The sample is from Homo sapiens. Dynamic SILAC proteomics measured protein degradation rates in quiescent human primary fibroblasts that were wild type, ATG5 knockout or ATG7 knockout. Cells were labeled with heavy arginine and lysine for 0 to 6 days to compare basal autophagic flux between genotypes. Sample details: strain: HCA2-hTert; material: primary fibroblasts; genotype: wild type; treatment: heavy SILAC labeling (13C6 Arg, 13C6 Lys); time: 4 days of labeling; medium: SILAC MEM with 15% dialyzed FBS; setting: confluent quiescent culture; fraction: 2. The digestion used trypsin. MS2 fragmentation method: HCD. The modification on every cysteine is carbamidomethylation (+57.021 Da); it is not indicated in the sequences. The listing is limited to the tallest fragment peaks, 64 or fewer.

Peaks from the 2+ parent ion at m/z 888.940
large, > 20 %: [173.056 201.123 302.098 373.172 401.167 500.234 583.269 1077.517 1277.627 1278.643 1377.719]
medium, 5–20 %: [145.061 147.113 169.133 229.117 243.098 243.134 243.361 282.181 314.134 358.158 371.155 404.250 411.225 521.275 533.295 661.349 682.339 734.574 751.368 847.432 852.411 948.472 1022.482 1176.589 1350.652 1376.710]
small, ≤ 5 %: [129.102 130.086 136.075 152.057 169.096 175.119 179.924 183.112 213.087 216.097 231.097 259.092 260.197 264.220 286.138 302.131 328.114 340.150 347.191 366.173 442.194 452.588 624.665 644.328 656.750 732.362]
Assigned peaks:
147.113,y(1)
260.197,y(2)
404.250,y(4)
533.295,y(5)
661.349,y(6)
847.432,y(7)
948.472,y(8)
1077.517,y(9)
1176.589,y(10)
1277.627,y(11)
1376.710,y(12)
173.056,b(1)
302.098,b(2)
401.167,b(3)
500.234,b(4)
129.102,y(1)-H2O
130.086,y(1)-NH3
644.328,y(6)-NH3
583.269,b(5)-H2O
682.339,b(6)-H2O
145.061,a(1)
373.172,a(3)
183.112,internal-VT-H2O
201.123,internal-VT
213.087,internal-ET-H2O
229.117,internal-EV
231.097,internal-ET
Matches:
1. [+43.0058]-EEVVTVETWQEGSLK (0.90)
Calculated mass: 1775.8578 Da
Explained intensity: 67%
Bond coverage: 13 of 14
Source protein: Glutathione S-transferase P (GSTP1, P09211)
Residues: 31-45
Taxon: Homo sapiens
Precursor neutral mass: 1775.865 Da